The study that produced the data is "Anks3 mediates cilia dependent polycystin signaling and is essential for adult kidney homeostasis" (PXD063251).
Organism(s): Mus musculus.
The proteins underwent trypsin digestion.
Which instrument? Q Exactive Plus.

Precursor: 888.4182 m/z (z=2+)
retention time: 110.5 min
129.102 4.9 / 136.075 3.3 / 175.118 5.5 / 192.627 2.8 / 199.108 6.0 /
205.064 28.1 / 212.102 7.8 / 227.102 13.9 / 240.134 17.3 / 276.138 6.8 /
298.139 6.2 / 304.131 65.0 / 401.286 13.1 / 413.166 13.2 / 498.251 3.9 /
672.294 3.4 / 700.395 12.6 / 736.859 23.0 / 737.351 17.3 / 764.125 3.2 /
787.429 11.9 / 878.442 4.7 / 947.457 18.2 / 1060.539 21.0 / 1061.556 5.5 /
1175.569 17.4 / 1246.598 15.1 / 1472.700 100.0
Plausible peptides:
* M(ox)GVPEADLC(cam)SPSDLLR: 0.99
Chemical formula: C73H122N20O27S2
Calculated monoisotopic mass: 1774.8230 Da
Mass error: -0.6 ppm
Matched intensity: 87%
Backbone bonds with an ion: 10 of 15
From protein: Leucine-rich repeat and calponin homology domain-containing protein 4 (Lrch4, Q921G6)
Residues: 611-626
Taxon: Mus musculus
Neutral mass: 1774.822 Da
Stretches of unproven order: M1-G2, P4-E5, P11-D13
Fragment assignments: 175.118 [y1], 401.286 [y3], 700.395 [y6], 787.429 [y7], 947.457 [y8], 1060.539 [y9], 1175.569 [y10], 1246.598 [y11], 1472.700 [y13], 736.859 [y13 2+], 205.064 [b2], 304.131 [b3], 240.134 [b3-CH4SO], 276.138 [a3], 199.108 [int(PE-CO)], 227.102 [int(PE)], 298.139 [int(PEA)], 413.166 [int(PEAD)]